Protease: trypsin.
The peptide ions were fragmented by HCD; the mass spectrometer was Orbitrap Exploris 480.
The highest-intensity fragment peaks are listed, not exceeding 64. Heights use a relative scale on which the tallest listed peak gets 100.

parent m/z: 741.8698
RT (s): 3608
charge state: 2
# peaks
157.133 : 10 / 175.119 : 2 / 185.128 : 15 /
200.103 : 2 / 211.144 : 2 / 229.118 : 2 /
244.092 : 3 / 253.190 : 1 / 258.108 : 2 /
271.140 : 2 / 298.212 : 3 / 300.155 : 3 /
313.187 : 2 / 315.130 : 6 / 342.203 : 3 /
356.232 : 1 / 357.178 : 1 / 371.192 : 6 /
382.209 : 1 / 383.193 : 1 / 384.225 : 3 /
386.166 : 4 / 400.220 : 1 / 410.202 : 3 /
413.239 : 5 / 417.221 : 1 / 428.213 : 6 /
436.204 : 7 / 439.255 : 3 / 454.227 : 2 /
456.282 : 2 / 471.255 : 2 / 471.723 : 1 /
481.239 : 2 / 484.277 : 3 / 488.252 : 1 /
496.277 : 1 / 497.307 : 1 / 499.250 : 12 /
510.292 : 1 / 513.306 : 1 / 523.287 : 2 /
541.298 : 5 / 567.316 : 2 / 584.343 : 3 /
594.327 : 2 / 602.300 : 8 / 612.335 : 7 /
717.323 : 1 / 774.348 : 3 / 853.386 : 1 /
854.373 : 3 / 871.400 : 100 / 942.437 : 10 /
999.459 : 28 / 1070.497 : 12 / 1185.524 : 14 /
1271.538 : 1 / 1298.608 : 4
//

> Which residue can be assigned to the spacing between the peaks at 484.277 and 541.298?
Observed 57.021, residue mass 57.021, matched to glycine (G).

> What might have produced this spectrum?
  ALLDAGAPGDNANQR (0.99)

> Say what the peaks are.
[(157.13, "a2"), (175.12, "y1"), (185.13, "b2"), (200.10, "int. AGA"), (229.12, "int. LD"), (244.09, "int. DAG"), (298.21, "b3"), (300.16, "int. LDA"), (315.13, "int. DAGA"), (342.20, "int. LLD"), (357.18, "int. LDAG"), (413.24, "b4"), (417.22, "y3"), (436.20, "y8++"), (456.28, "a5"), (471.72, "y9++"), (484.28, "b5"), (488.25, "y4"), (513.31, "a6"), (523.29, "b6-H2O"), (541.30, "b6"), (584.34, "a7"), (594.33, "b7-H2O"), (602.30, "y5"), (612.34, "b7"), (717.32, "y6"), (774.35, "y7"), (853.39, "y8-H2O"), (854.37, "y8-NH3"), (871.40, "y8"), (942.44, "y9"), (999.46, "y10"), (1070.50, "y11"), (1185.52, "y12"), (1298.61, "y13")]